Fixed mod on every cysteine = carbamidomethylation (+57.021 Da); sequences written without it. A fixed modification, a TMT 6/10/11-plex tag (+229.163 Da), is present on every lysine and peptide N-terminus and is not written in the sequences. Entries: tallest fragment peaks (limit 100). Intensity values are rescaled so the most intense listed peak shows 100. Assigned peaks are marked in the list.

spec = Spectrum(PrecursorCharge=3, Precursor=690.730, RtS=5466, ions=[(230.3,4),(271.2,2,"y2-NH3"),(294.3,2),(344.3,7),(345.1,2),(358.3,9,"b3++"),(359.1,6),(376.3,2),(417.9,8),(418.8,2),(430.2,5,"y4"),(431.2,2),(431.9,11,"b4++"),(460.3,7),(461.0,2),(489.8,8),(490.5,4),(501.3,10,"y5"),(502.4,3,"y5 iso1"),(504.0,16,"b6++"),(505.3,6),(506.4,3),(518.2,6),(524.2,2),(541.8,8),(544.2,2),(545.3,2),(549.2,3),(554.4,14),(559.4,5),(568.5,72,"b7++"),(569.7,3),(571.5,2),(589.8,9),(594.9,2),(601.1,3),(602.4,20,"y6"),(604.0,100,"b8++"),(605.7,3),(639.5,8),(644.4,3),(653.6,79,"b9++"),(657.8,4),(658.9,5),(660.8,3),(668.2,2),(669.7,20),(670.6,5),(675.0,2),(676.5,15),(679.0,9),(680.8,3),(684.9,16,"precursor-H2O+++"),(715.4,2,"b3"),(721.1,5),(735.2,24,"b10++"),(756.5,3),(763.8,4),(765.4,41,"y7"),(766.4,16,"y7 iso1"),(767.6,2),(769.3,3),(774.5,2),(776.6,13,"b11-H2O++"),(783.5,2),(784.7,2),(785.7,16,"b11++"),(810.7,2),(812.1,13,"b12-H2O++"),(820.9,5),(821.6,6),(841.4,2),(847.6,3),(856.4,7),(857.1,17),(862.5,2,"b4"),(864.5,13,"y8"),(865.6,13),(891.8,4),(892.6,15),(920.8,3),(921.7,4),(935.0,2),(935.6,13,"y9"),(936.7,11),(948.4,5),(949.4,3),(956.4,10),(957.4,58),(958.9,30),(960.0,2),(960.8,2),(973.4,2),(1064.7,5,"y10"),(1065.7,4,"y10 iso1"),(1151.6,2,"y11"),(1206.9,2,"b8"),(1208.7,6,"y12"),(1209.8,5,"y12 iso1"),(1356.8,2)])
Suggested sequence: KGAFGSEAVYTAAAIR (99%)
Modifications: only the fixed ones; Molecular formula: C88[13C]8H154N22[15N]2O26; Explained intensity: 54%; Cleavages seen: 10 of 15; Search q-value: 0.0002; Taxon: Paratrimastix pyriformis; Observed mass: 2069.168 Da; Order not shown by the fragments: K1-A3, A13-R16

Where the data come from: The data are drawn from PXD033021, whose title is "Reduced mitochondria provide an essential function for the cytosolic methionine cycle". The sample originates from Paratrimastix pyriformis. Sample details: material: cells; tmt channels: differential centrifugation subcellular fractions (LOPIT). The digestion used trypsin. Fragmentation: CID; instrument: Orbitrap Fusion. MS2 resolution: low (0.5 m/z tolerance).